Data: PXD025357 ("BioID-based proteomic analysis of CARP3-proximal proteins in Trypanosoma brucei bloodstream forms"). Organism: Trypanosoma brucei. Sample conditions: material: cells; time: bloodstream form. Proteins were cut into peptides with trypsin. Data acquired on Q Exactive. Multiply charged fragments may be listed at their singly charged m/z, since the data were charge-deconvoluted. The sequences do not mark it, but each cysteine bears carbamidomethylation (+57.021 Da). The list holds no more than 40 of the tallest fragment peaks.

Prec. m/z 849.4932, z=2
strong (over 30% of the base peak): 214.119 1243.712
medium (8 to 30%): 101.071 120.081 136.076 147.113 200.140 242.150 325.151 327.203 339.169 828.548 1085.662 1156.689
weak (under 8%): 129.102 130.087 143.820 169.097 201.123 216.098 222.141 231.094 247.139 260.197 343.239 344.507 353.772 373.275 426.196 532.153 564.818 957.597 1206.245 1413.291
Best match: VNLQSAQETGIALLLK
P(correct): 99%
Chemical formula: C75H132N20O24 | Backbone bonds with an ion: 10 of 15 | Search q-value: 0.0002 | Protein: C2 NT-type domain-containing protein (Tb08.28F14.160, Q57W90) | Precursor neutral mass: 1696.972 Da | Residues whose order the peaks leave open: V1-N2, T9-L13
Marked peaks:
101.07 Q immonium
129.10 y1-H2O
130.09 y1-NH3
147.11 y1
214.12 b2
216.10 internal QS
242.15 internal LQ
260.20 y2
327.20 b3
373.28 y3
828.55 y8
957.60 y9
1085.66 y10
1156.69 y11
1243.71 y12